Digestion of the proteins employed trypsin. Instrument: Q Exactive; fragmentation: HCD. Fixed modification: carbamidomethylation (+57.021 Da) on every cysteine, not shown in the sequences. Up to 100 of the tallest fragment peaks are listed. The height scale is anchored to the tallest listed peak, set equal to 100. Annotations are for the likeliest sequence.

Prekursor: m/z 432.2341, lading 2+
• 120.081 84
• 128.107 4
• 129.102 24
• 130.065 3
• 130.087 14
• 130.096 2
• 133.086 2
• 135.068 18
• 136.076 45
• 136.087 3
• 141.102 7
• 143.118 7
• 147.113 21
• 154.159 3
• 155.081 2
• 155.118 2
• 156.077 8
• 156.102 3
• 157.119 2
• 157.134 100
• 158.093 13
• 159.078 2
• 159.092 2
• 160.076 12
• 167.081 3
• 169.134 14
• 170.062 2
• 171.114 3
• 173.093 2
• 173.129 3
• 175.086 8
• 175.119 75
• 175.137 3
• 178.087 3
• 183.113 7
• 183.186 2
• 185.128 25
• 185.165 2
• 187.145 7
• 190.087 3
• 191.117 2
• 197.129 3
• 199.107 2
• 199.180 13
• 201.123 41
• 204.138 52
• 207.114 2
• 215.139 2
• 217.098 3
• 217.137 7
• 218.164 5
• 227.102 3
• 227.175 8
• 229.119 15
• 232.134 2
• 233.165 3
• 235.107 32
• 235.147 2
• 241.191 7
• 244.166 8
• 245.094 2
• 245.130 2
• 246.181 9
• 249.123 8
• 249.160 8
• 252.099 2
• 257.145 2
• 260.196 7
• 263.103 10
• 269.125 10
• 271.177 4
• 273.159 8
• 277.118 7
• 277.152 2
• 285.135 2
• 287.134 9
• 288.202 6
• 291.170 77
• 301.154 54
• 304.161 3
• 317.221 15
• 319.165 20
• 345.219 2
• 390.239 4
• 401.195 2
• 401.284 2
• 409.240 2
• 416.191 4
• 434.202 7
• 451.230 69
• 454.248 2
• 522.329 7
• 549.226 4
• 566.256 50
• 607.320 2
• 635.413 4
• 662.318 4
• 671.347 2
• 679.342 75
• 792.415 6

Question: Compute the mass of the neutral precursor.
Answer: 862.454 Da [(m/z − 1.00728) × 2].

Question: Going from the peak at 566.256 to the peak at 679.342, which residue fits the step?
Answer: The match is leucine or isoleucine (L/I): gap 113.086, residue mass 113.084.

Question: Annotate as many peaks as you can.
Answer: y1 (175.119), y2 (304.161), y3 (451.230), y4 (566.256), y5 (679.342), y6 (792.415), b2 (185.128), y1-NH3 (158.093), y2-NH3 (287.134), y3-NH3 (434.202), y4-NH3 (549.226), y5-NH3 (662.318), b6-H2O (671.347), a2 (157.134), internal LL-CO (199.180), internal LD-CO (201.123), internal LL (227.175), internal LD (229.119), internal DF-CO (235.107), internal FE-CO (249.123), internal DF (263.103), internal FE (277.118), Imm-F (120.081)

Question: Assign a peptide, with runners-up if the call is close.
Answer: ALLDFER [99%]